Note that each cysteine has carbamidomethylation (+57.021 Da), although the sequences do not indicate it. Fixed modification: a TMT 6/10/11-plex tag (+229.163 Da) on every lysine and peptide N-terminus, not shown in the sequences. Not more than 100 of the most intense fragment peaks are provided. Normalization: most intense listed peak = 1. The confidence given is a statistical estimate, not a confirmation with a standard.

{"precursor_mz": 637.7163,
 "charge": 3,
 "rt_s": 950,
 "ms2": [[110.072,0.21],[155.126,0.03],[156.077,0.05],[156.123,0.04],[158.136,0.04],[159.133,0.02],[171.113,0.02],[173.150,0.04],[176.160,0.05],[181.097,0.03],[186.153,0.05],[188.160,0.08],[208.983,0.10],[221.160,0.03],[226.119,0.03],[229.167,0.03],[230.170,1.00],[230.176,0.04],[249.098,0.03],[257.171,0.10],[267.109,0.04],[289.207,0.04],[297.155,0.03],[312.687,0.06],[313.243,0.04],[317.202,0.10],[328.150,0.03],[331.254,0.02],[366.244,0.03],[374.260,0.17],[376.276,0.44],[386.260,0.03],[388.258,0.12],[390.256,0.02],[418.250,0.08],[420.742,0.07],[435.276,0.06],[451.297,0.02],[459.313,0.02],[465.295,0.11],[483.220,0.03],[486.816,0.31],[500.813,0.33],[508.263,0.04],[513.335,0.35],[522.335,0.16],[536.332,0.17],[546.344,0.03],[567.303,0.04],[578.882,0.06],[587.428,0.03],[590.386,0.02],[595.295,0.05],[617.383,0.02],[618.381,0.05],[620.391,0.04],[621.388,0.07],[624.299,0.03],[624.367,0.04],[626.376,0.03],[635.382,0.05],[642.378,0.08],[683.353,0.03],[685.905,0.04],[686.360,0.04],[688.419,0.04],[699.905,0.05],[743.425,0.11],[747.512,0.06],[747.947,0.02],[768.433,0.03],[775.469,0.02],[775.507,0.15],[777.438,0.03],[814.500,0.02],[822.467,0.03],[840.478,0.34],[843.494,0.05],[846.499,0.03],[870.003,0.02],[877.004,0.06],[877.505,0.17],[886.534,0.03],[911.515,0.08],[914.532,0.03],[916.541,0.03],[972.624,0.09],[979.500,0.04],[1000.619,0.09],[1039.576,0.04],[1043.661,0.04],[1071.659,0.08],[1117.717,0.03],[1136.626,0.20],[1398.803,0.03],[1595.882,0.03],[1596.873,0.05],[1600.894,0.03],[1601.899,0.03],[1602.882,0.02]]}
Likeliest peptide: STKPGAAPTEHK
Estimated probability: 0.99
Other possibilities: n/a
PTMs: only the fixed ones; Calculated mass: 1910.1194 Da; Explained intensity: 63%; Bonds covered: 11 of 11; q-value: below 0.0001; Precursor neutral mass: 1910.127 Da
Peak identities:
| m/z | ion |
|---|---|
| 110.072 | Imm-H |
| 226.119 | PGA internal |
| 230.170 | tag ion |
| 249.098 | EH-18 internal |
| 257.171 | y2^2 |
| 267.109 | EH internal |
| 289.207 | a1 |
| 297.155 | PGAA internal |
| 312.687 | y3-18^2 |
| 317.202 | b1 |
| 328.150 | PTE internal |
| 376.276 | y1 |
| 388.258 | b3^2 |
| 390.256 | a2 |
| 418.250 | b2 |
| 420.742 | y5^2 |
| 459.313 | TK internal |
| 465.295 | b5^2 |
| 500.813 | b6^2 |
| 513.335 | y2 |
| 536.332 | b7^2 |
| 624.367 | y3-18 |
| 626.376 | b9-18^2 |
| 635.382 | b9^2 |
| 642.378 | y3 |
| 699.905 | b10^2 |
| 743.425 | y4 |
| 747.512 | a3 |
| 768.433 | b11^2 |
| 775.507 | b3 |
| 822.467 | y5-18 |
| 840.478 | y5 |
| 911.515 | y6 |
| 972.624 | a6 |
| 1000.619 | b6 |
| 1039.576 | y8 |
| 1043.661 | a7 |
| 1071.659 | b7 |
| 1136.626 | y9 |
| 1398.803 | b10 |

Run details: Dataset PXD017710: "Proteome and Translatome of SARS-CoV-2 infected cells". Derived from Homo sapiens. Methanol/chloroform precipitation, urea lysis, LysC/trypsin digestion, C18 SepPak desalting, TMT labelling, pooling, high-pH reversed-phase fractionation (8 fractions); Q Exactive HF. Experimental condition: run type: fraction series; material: cells; fraction: 7. Digestion of the proteins employed trypsin. Instrument and fragmentation method: Q Exactive HF, HCD.